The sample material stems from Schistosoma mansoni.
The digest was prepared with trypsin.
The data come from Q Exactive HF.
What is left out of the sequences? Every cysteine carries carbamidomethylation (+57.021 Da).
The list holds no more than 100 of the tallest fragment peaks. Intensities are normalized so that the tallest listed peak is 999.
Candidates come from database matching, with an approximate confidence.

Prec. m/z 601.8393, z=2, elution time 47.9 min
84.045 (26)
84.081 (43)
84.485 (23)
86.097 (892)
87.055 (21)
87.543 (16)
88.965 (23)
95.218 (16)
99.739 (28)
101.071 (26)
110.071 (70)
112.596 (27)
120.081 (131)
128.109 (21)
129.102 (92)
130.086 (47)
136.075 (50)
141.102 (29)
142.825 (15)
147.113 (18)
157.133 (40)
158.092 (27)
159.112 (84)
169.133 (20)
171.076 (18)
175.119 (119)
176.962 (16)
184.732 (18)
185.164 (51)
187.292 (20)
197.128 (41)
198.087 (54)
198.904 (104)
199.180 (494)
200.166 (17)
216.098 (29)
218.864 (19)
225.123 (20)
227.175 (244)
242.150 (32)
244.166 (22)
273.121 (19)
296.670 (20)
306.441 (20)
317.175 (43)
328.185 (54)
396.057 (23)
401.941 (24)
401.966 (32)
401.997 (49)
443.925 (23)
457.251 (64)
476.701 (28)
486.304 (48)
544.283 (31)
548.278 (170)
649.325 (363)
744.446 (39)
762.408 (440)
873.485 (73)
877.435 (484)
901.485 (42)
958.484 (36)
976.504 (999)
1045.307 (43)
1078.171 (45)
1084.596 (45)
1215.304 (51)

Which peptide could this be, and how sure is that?
LIVDLTSTNAR
Confidence in the match: 0.99

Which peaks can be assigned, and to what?
y1+ 175.119, y5+ 548.278, y6+ 649.325, y7+ 762.408, y8+ 877.435, y9+ 976.504, b2+ 227.175, y1-NH3+ 158.092, a2+ 199.180, internal TN-H2O 198.087, internal TN 216.098, internal IVD 328.185, immonium L/I 86.097, immonium N 87.055